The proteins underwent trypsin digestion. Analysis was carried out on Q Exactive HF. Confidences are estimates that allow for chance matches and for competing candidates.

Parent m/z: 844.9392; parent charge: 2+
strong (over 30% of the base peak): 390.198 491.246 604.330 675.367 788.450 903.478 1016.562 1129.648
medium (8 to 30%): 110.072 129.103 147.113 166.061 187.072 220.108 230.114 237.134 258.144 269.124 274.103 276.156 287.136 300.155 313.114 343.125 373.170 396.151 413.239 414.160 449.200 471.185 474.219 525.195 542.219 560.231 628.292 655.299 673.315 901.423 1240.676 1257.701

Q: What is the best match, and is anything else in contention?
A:
1. AN(deam)SGTQLIDIALTNEK - 0.98

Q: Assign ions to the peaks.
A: 129.103 y1-H2O, 147.113 y1, 187.072 b2, 230.114 internal TQ, 258.144 y2-H2O, 269.124 internal GTQ-H2O, 274.103 b3, 276.156 y2, 287.136 internal GTQ, 300.155 internal DIA, 313.114 b4-H2O, 373.170 y3-NH3, 390.198 y3, 413.239 internal IDIA, 414.160 b5-H2O, 474.219 y4-NH3, 491.246 y4, 542.219 b6-H2O, 560.231 b6, 604.330 y5, 655.299 b7-H2O, 673.315 b7, 675.367 y6, 788.450 y7, 901.423 b9, 903.478 y8, 1016.562 y9, 1129.648 y10, 1240.676 y11-NH3, 1257.701 y11